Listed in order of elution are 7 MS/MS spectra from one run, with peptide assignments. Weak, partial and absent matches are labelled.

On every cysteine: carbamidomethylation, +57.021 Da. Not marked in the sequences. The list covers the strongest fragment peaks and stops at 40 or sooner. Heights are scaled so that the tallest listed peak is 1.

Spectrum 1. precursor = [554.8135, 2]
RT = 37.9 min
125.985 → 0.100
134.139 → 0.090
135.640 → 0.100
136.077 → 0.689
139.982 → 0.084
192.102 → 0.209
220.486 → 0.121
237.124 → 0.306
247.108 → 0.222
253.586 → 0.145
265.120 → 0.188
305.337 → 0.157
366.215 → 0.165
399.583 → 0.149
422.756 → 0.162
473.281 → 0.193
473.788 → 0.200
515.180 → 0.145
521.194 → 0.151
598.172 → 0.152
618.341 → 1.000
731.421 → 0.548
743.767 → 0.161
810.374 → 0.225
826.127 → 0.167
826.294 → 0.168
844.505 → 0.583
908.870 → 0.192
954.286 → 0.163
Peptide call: YTLIEKWR
Estimated confidence: confident
Modifications: none; Molecular formula: C53H81N13O13; Intensity explained: 58%; Organism: Homo sapiens; Residues the ladder does not order: E5-R8
Ion assignments:
125.985 → 0.100 "n/a"
134.139 → 0.090 "n/a"
135.640 → 0.100 "n/a"
136.077 → 0.689 "imm. Y"
139.982 → 0.084 "n/a"
192.102 → 0.209 "n/a"
220.486 → 0.121 "n/a"
237.124 → 0.306 "a2"
247.108 → 0.222 "b2-H2O"
253.586 → 0.145 "n/a"
265.120 → 0.188 "b2"
305.337 → 0.157 "n/a"
366.215 → 0.165 "y5^2"
399.583 → 0.149 "n/a"
422.756 → 0.162 "y6^2"
473.281 → 0.193 "y7^2"
473.788 → 0.200 "n/a"
515.180 → 0.145 "n/a"
521.194 → 0.151 "n/a"
598.172 → 0.152 "n/a"
618.341 → 1.000 "y4"
731.421 → 0.548 "y5"
743.767 → 0.161 "n/a"
810.374 → 0.225 "n/a"
826.127 → 0.167 "n/a"
826.294 → 0.168 "n/a"
844.505 → 0.583 "y6"
908.870 → 0.192 "n/a"
954.286 → 0.163 "n/a"

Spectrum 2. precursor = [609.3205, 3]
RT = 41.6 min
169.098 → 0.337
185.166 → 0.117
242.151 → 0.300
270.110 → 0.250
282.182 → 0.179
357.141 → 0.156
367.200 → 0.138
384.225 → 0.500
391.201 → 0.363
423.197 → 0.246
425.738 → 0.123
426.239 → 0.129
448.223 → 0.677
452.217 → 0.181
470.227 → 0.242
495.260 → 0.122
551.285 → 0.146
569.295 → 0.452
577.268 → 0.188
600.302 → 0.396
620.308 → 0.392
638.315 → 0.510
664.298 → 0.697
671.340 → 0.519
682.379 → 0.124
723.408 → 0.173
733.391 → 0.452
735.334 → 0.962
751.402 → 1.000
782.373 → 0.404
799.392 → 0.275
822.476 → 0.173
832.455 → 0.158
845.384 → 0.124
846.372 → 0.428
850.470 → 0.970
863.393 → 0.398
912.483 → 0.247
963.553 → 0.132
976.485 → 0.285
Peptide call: PALPDGSLVIQASEGPM[Oxidation]K
Estimated confidence: confident
Modifications: oxidation on M17; Molecular formula: C79H132N20O27S; Intensity explained: 90%; Organism: Homo sapiens; Residues the ladder does not order: P1-A2, P4-G6, P16-K18
Ion assignments:
169.098 → 0.337 "b2"
185.166 → 0.117 "n/a"
242.151 → 0.300 "int. IQ"
270.110 → 0.250 "int. PDG"
282.182 → 0.179 "b3"
357.141 → 0.156 "int. PDGS"
367.200 → 0.138 "n/a"
384.225 → 0.500 "y4-CH4SO"
391.201 → 0.363 "y3"
423.197 → 0.246 "y8-H2O^2"
425.738 → 0.123 "n/a"
426.239 → 0.129 "n/a"
448.223 → 0.677 "y4"
452.217 → 0.181 "n/a"
470.227 → 0.242 "int. PDGSL"
495.260 → 0.122 "n/a"
551.285 → 0.146 "b6"
569.295 → 0.452 "int. PDGSLV"
577.268 → 0.188 "y5"
600.302 → 0.396 "y6-CH4SO"
620.308 → 0.392 "b7-H2O"
638.315 → 0.510 "b7"
664.298 → 0.697 "y6"
671.340 → 0.519 "y7-CH4SO"
682.379 → 0.124 "n/a"
723.408 → 0.173 "a8"
733.391 → 0.452 "b8-H2O"
735.334 → 0.962 "y7"
751.402 → 1.000 "b8"
782.373 → 0.404 "n/a"
799.392 → 0.275 "y8-CH4SO"
822.476 → 0.173 "a9"
832.455 → 0.158 "b9-H2O"
845.384 → 0.124 "y8-H2O"
846.372 → 0.428 "y8-NH3"
850.470 → 0.970 "b9"
863.393 → 0.398 "y8"
912.483 → 0.247 "y9-CH4SO"
963.553 → 0.132 "b10"
976.485 → 0.285 "y9"

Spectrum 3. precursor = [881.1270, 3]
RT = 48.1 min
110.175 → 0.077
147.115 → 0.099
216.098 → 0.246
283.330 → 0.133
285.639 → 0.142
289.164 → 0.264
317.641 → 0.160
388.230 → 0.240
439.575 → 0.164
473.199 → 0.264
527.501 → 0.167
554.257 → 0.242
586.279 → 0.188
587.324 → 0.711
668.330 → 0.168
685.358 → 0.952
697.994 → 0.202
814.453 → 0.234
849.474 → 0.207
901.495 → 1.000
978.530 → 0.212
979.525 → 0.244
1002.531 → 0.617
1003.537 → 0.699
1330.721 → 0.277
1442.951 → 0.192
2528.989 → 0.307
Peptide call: ISQEQVPEASQLSQLTSNLAQVNR via the M+1 peak
Estimated confidence: likely
Next best: ISQEQVPEASQ[Deamidated]LSQLTSNLAQVNR (unlikely)
Organism: Homo sapiens
Ion assignments (first sequence):
110.175 → 0.077 "n/a"
147.115 → 0.099 "n/a"
216.098 → 0.246 "int. SQ"
283.330 → 0.133 "n/a"
285.639 → 0.142 "n/a"
289.164 → 0.264 "y2"
317.641 → 0.160 "n/a"
388.230 → 0.240 "y3"
439.575 → 0.164 "n/a"
473.199 → 0.264 "int. SQEQ"
527.501 → 0.167 "n/a"
554.257 → 0.242 "n/a"
586.279 → 0.188 "b5"
587.324 → 0.711 "y5"
668.330 → 0.168 "b6-NH3"
685.358 → 0.952 "b6"
697.994 → 0.202 "n/a"
814.453 → 0.234 "y7"
849.474 → 0.207 "n/a"
901.495 → 1.000 "y8"
978.530 → 0.212 "y18^2"
979.525 → 0.244 "n/a"
1002.531 → 0.617 "y9"
1003.537 → 0.699 "y9 isotope"
1330.721 → 0.277 "y12"
1442.951 → 0.192 "n/a"
2528.989 → 0.307 "n/a"

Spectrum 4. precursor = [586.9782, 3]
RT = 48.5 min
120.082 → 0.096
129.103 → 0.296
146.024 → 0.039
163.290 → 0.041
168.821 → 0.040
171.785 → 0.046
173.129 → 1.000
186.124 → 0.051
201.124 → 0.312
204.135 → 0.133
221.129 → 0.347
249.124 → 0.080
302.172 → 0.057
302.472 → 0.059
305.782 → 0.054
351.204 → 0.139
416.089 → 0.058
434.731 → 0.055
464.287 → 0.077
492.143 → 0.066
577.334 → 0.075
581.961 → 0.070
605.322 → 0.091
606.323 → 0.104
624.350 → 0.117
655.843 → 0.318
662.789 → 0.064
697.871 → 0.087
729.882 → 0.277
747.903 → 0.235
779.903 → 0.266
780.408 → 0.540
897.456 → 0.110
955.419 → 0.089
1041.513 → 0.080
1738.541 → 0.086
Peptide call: SLTFTGGAKGLM[Oxidation]DIFGK
Estimated confidence: probable
Modifications: oxidation on M12; Molecular formula: C79H127N19O24S; Intensity explained: 62%; Organism: Homo sapiens; Residues the ladder does not order: S1-L2, G6-D13, G16-K17
Ion assignments:
120.082 → 0.096 "imm. F"
129.103 → 0.296 "y1-H2O"
146.024 → 0.039 "n/a"
163.290 → 0.041 "n/a"
168.821 → 0.040 "n/a"
171.785 → 0.046 "n/a"
173.129 → 1.000 "a2"
186.124 → 0.051 "y2-H2O"
201.124 → 0.312 "b2"
204.135 → 0.133 "y2"
221.129 → 0.347 "int. TF-CO"
249.124 → 0.080 "int. TF"
302.172 → 0.057 "b3"
302.472 → 0.059 "n/a"
305.782 → 0.054 "n/a"
351.204 → 0.139 "y3"
416.089 → 0.058 "n/a"
434.731 → 0.055 "n/a"
464.287 → 0.077 "y4"
492.143 → 0.066 "n/a"
577.334 → 0.075 "n/a"
581.961 → 0.070 "n/a"
605.322 → 0.091 "y12^2"
606.323 → 0.104 "n/a"
624.350 → 0.117 "n/a"
655.843 → 0.318 "y13^2"
662.789 → 0.064 "n/a"
697.871 → 0.087 "n/a"
729.882 → 0.277 "n/a"
747.903 → 0.235 "y15-CH4SO^2"
779.903 → 0.266 "y15^2"
780.408 → 0.540 "n/a"
897.456 → 0.110 "n/a"
955.419 → 0.089 "n/a"
1041.513 → 0.080 "n/a"
1738.541 → 0.086 "n/a"

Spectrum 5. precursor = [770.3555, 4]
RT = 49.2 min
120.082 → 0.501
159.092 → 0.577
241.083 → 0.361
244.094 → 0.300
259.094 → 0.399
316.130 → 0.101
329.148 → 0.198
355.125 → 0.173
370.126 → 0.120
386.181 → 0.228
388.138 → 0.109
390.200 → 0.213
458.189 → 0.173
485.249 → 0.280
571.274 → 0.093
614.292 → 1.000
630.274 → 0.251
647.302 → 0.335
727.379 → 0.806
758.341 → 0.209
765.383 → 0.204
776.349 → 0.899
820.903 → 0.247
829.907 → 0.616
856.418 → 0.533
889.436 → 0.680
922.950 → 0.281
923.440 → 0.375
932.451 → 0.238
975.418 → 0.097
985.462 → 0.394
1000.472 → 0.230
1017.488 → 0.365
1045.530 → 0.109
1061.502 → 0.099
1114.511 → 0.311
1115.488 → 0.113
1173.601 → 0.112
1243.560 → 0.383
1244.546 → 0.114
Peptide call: RNDVEIEEEEFWENELQIEQENEK
Estimated confidence: confident
Modifications: none; Molecular formula: C131H196N34O52; Intensity explained: 78%; Organism: Homo sapiens; Residues the ladder does not order: R1-D3, F11-L16, Q20-E21, N22-K24
Ion assignments:
120.082 → 0.501 "imm. F"
159.092 → 0.577 "imm. W"
241.083 → 0.361 "int. EE-H2O"
244.094 → 0.300 "int. EN"
259.094 → 0.399 "int. EE"
316.130 → 0.101 "int. WE"
329.148 → 0.198 "int. NDV"
355.125 → 0.173 "n/a"
370.126 → 0.120 "int. EEE-H2O"
386.181 → 0.228 "b3"
388.138 → 0.109 "int. EEE"
390.200 → 0.213 "y3"
458.189 → 0.173 "int. NDVE"
485.249 → 0.280 "b4"
571.274 → 0.093 "n/a"
614.292 → 1.000 "b5"
630.274 → 0.251 "y5-NH3"
647.302 → 0.335 "y5"
727.379 → 0.806 "b6"
758.341 → 0.209 "y6-H2O"
765.383 → 0.204 "n/a"
776.349 → 0.899 "y6"
820.903 → 0.247 "n/a"
829.907 → 0.616 "n/a"
856.418 → 0.533 "b7"
889.436 → 0.680 "y7"
922.950 → 0.281 "n/a"
923.440 → 0.375 "n/a"
932.451 → 0.238 "n/a"
975.418 → 0.097 "n/a"
985.462 → 0.394 "b8"
1000.472 → 0.230 "y8-NH3"
1017.488 → 0.365 "y8"
1045.530 → 0.109 "n/a"
1061.502 → 0.099 "n/a"
1114.511 → 0.311 "b9"
1115.488 → 0.113 "n/a"
1173.601 → 0.112 "n/a"
1243.560 → 0.383 "b10"
1244.546 → 0.114 "n/a"

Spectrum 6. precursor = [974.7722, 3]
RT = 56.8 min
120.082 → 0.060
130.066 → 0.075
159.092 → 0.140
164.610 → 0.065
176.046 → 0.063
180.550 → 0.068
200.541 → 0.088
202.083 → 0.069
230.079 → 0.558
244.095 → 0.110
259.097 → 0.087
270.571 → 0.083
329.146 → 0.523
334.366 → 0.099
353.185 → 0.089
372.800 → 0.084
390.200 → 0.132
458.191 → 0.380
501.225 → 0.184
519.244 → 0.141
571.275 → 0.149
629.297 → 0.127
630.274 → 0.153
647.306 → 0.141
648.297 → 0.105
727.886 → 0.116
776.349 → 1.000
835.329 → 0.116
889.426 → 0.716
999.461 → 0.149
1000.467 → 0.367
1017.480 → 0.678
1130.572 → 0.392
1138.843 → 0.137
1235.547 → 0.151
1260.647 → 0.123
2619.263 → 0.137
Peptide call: NDVEIEEEEFWENELQIEQENEK
Estimated confidence: confident
Modifications: none; Molecular formula: C125H184N30O51; Intensity explained: 78%; Organism: Homo sapiens; Residues the ladder does not order: N1-D2, E6-E14, N21-K23
Ion assignments:
120.082 → 0.060 "imm. F"
130.066 → 0.075 "y2-NH3^2"
159.092 → 0.140 "imm. W"
164.610 → 0.065 "n/a"
176.046 → 0.063 "n/a"
180.550 → 0.068 "n/a"
200.541 → 0.088 "n/a"
202.083 → 0.069 "a2"
230.079 → 0.558 "b2"
244.095 → 0.110 "int. EN"
259.097 → 0.087 "n/a"
270.571 → 0.083 "n/a"
329.146 → 0.523 "b3"
334.366 → 0.099 "n/a"
353.185 → 0.089 "n/a"
372.800 → 0.084 "n/a"
390.200 → 0.132 "y3"
458.191 → 0.380 "b4"
501.225 → 0.184 "y4-H2O"
519.244 → 0.141 "y4"
571.275 → 0.149 "b5"
629.297 → 0.127 "y5-H2O"
630.274 → 0.153 "y5-NH3"
647.306 → 0.141 "y5"
648.297 → 0.105 "n/a"
727.886 → 0.116 "n/a"
776.349 → 1.000 "y6"
835.329 → 0.116 "n/a"
889.426 → 0.716 "y7"
999.461 → 0.149 "n/a"
1000.467 → 0.367 "y8-NH3"
1017.480 → 0.678 "y8"
1130.572 → 0.392 "y9"
1138.843 → 0.137 "n/a"
1235.547 → 0.151 "n/a"
1260.647 → 0.123 "n/a"
2619.263 → 0.137 "n/a"

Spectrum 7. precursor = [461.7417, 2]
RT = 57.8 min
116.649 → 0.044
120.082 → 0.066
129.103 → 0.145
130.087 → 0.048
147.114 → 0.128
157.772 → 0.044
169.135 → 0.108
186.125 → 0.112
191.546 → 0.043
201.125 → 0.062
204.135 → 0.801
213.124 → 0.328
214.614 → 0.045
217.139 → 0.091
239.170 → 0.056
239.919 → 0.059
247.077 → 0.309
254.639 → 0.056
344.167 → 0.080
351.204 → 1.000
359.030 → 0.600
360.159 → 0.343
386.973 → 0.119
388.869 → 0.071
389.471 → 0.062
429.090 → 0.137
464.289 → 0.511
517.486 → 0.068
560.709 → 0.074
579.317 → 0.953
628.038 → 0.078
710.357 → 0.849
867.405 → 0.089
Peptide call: [Acetyl]-GLMDIFGK
Estimated confidence: confident
Modifications: acetylation on the N-terminus; Molecular formula: C42H67N9O12S; Intensity explained: 75%; Organism: Homo sapiens; Residues the ladder does not order: G1-L2
Ion assignments:
116.649 → 0.044 "n/a"
120.082 → 0.066 "imm. F"
129.103 → 0.145 "y1-H2O"
130.087 → 0.048 "y1-NH3"
147.114 → 0.128 "y1"
157.772 → 0.044 "n/a"
169.135 → 0.108 "n/a"
186.125 → 0.112 "y2-H2O"
191.546 → 0.043 "n/a"
201.125 → 0.062 "n/a"
204.135 → 0.801 "y2"
213.124 → 0.328 "b2"
214.614 → 0.045 "n/a"
217.139 → 0.091 "n/a"
239.170 → 0.056 "n/a"
239.919 → 0.059 "n/a"
247.077 → 0.309 "int. MD"
254.639 → 0.056 "n/a"
344.167 → 0.080 "b3"
351.204 → 1.000 "y3"
359.030 → 0.600 "n/a"
360.159 → 0.343 "int. LMD"
386.973 → 0.119 "n/a"
388.869 → 0.071 "n/a"
389.471 → 0.062 "n/a"
429.090 → 0.137 "n/a"
464.289 → 0.511 "y4"
517.486 → 0.068 "n/a"
560.709 → 0.074 "n/a"
579.317 → 0.953 "y5"
628.038 → 0.078 "n/a"
710.357 → 0.849 "y6"
867.405 → 0.089 "n/a"

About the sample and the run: Species: Homo sapiens. Protease: trypsin. MS/MS fragmentation: HCD.